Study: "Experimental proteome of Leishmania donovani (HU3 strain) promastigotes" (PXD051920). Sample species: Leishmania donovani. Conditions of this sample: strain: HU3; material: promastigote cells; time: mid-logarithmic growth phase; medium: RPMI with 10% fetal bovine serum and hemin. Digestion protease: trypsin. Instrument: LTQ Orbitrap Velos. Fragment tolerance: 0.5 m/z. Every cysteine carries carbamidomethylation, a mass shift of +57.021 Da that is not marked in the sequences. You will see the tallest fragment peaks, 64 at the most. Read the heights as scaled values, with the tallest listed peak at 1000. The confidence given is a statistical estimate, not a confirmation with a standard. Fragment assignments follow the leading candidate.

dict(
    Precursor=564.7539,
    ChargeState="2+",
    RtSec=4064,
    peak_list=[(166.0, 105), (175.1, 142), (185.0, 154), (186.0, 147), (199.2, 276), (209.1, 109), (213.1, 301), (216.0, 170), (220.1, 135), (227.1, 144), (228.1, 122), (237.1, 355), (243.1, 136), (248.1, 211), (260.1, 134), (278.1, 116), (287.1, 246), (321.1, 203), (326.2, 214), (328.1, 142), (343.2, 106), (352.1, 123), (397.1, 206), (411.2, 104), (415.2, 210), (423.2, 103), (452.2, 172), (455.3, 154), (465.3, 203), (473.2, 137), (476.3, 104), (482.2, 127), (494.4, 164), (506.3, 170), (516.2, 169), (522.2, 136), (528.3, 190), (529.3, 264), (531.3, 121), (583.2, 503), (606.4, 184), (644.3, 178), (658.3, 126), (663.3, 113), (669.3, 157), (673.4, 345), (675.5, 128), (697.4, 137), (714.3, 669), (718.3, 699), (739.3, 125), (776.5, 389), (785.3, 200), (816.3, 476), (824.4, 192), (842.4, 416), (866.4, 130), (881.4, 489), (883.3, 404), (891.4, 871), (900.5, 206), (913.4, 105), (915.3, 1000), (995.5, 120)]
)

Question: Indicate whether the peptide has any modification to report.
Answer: None.

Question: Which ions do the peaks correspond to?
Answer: 175.1 y1; 216.0 b3; 287.1 b4; 326.2 b5-H2O; 397.1 b6-H2O; 415.2 b6; 482.2 y3; 528.3 b7-H2O; 583.2 y4; 714.3 y5; 785.3 y6; 842.4 y7; 913.4 y8

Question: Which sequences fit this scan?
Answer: SGAAGAMTCFR [0.99]

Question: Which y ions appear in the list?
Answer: y1, y3, y4, y5, y6, y7 and y8.

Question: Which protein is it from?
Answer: Universal minicircle sequence binding protein (UMSBP), putative (CGC21_13175, A0A3Q8IQS7), residues 64 to 74; number of other genes with the same peptide: 1.